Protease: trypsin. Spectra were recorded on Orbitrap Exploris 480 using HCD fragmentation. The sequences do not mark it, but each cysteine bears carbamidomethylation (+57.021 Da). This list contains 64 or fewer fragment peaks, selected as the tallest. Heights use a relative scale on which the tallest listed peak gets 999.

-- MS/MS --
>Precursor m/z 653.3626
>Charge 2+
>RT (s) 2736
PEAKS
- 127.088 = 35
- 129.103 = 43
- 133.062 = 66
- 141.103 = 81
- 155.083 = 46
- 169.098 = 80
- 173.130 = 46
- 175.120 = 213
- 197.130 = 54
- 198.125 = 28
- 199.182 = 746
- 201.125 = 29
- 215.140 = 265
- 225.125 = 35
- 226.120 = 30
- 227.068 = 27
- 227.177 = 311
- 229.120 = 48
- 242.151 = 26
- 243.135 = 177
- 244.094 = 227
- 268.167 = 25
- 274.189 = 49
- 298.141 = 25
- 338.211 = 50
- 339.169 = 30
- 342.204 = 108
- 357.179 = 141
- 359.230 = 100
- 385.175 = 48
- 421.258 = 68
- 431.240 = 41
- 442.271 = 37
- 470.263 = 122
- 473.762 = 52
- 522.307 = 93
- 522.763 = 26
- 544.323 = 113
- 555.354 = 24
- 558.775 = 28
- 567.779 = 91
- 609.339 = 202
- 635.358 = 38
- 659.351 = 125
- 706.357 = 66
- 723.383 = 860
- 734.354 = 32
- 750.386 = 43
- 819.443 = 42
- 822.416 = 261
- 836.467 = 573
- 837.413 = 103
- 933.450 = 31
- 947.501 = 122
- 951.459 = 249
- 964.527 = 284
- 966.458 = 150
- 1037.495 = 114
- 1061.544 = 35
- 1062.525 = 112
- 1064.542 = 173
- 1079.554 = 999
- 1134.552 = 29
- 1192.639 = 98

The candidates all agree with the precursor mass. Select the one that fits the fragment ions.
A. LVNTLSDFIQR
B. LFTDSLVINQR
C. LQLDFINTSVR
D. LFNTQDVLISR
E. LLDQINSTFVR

The answer is E.

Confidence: almost certain
Peaks accounted for:
y1 175.12
y2 274.19
y3 421.26
y4 522.31
y5 609.34
y6 723.38
y7 836.47
y8 964.53
y9 1079.55
y10 1192.64
b2 227.18
b3 342.20
b4 470.26
y6-NH3 706.36
y7-NH3 819.44
y8-NH3 947.50
y8-H2O++ 473.76
y9-H2O 1061.54
y9-NH3 1062.53
a2 199.18
a4 442.27
int(LD-CO) 201.13
int(LD) 229.12
int(QI) 242.15
int(DQ) 244.09
int(LDQ) 357.18